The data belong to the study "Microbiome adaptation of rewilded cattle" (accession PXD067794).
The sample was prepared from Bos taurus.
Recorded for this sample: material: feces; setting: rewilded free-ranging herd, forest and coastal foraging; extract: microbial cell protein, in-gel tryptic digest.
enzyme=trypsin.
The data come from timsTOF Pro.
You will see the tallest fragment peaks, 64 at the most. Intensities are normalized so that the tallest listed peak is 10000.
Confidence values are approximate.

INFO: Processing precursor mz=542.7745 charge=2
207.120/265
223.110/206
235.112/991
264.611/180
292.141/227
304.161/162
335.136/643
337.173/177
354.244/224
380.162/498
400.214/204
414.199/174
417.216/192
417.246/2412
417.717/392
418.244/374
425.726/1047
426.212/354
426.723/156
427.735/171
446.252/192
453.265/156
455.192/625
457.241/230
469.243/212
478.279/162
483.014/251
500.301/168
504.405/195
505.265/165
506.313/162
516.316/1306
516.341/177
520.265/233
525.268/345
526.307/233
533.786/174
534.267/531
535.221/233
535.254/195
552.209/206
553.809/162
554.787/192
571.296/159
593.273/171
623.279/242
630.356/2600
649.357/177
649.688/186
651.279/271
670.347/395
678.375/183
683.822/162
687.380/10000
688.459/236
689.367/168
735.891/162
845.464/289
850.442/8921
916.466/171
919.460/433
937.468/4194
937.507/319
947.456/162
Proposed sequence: FSYGNVIER (99%)
Modifications: none
Formula: C49H73N13O15
Monoisotopic mass: 1083.5349 Da
Bond coverage: 7 of 8
Protein match: UDP-glucuronosyltransferase (LOC781988, A6QPD5)
Protein's organism: Bos taurus
Peaks accounted for:
235.112 b2
304.161 y2
335.136 internal YGN
380.162 b3-H2O
400.214 y3-NH3
417.216 y7-NH3^2
417.246 y3
425.726 y7^2
455.192 b4
469.243 y8^2
516.316 y4
534.267 p-NH3^2
552.209 b5-NH3
630.356 y5
651.279 b6-NH3
670.347 y6-NH3
687.380 y6
850.442 y7
919.460 y8-H2O
937.468 y8